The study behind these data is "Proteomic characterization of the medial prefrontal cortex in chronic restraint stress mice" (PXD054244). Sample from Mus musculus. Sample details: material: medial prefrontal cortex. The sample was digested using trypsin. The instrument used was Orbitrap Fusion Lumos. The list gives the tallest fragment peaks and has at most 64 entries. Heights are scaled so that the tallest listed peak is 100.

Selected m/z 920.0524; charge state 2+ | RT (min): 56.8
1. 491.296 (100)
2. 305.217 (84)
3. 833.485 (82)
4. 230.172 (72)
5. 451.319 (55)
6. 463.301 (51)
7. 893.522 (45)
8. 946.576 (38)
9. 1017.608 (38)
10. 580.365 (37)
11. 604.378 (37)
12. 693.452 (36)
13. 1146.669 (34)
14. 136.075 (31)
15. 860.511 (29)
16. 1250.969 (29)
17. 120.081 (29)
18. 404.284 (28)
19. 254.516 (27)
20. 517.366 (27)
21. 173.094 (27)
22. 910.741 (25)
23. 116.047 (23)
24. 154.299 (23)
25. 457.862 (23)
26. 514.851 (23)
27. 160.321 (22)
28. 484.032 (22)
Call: (+304.21)-WLTQIAELEK(+304.21)
Estimated probability: 99%
Could also be: -
Modified residues: a TMTpro tag on the N-terminus and a TMTpro tag on K10
Chemical formula: C73[13C]14H141N15[15N]4O23
Theoretical neutral mass: 1838.0799 Da
Precursor error: +5.6 ppm
Intensity explained: 58%
Bond coverage: 8 of 9
Measured neutral mass: 1838.090 Da
Peak labels: intact tag at 305.217 | y(1) at 451.319 | a(1) at 463.301 | b(1) at 491.296 | y(2) at 580.365 | b(2) at 604.378 | y(3) at 693.452 | b(4) at 833.485 | y(5) at 893.522 | b(5) at 946.576 | b(6) at 1017.608 | b(7) at 1146.669